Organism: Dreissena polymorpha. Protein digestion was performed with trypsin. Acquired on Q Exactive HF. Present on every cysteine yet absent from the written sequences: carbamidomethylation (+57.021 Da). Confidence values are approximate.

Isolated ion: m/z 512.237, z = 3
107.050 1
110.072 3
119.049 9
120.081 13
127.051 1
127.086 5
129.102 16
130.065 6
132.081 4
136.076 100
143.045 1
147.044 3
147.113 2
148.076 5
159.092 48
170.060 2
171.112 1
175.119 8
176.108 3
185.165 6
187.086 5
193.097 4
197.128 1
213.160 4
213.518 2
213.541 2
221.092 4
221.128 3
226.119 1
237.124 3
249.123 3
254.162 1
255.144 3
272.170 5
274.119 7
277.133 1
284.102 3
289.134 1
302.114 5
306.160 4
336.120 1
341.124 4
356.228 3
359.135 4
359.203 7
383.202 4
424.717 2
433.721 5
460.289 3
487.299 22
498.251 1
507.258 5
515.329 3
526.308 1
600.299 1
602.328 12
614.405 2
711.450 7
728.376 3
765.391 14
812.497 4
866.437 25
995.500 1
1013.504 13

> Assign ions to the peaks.
175.119 y1 | 272.170 y2 | 359.203 y3 | 487.299 y4 | 602.328 y5 | 765.391 y6 | 383.202 y6²⁺ | 866.437 y7 | 433.721 y7²⁺ | 1013.504 y8 | 507.258 y8²⁺ | 600.299 y9²⁺ | 221.092 b2 | 336.120 b3 | 254.162 y2-H2O | 255.144 y2-NH3 | 424.717 y7-H2O²⁺ | 995.500 y8-H2O | 498.251 y8-H2O²⁺ | 193.097 a2 | 221.128 int(FT-CO) | 249.123 int(FT) | 274.119 int(DW-CO) | 302.114 int(DW) | 359.135 int(GDW) | 120.081 F immonium | 136.076 Y immonium | 159.092 W immonium

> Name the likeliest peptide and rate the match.
  YGDWFTYDKSPR: 99%

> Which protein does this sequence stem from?
Phospholipase B-like (DPMN_083818, A0A9D4BIT9), residues 395 to 406.

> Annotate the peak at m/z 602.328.
Peak at m/z 602.328, assigned y5: the last 5 residues (DKSPR), charge 1+.